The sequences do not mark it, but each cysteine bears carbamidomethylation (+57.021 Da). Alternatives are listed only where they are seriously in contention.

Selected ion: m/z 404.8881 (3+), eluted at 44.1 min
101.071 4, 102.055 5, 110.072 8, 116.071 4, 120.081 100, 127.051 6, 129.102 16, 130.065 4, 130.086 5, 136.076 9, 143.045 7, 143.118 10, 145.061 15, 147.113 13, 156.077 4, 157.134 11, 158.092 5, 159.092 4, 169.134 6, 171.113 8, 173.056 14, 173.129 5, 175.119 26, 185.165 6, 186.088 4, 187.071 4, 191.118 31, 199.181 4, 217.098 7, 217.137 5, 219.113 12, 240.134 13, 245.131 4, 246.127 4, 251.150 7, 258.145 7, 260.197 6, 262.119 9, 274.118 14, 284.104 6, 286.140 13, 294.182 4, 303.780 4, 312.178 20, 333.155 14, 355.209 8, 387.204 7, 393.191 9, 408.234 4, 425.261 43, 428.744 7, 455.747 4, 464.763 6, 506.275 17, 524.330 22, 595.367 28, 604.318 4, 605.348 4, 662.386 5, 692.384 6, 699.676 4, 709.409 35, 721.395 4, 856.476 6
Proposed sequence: DGLAFNAVLHR (very high)
Mods: none
Calculated mass: 1211.6411 Da
Mass error: +1.1 ppm
Share of listed intensity explained: 66%
Residues whose order the peaks leave open: D1-G2
Labelled peaks: 120.08: F immonium | 425.26: y3 | 709.41: y6 | 191.12: int. AF-CO | 595.37: y5 | 175.12: y1 | 524.33: y4 | 312.18: y2 | 145.06: a2 | 333.16: int. AFN | 173.06: b2 | 286.14: b3 | 219.11: int. AF | 143.12: int. GL-CO | 262.12: int. FN | 110.07: H immonium | 355.21: y6++ | 171.11: int. GL | 258.15: a3 | 428.74: y7++ | 251.15: int. LH | 692.38: y6-NH3 | 856.48: y7 | 158.09: y1-NH3 | 455.75: y8-NH3++ | 186.09: int. NA | 408.23: y3-NH3

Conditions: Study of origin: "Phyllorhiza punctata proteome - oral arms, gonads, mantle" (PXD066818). Recorded for this sample: organism: Phyllorhiza punctata; material: mantle; setting: aquarium-maintained adults. The proteins had been digested by trypsin. The mass spectrometer used for acquisition was Q Exactive HF.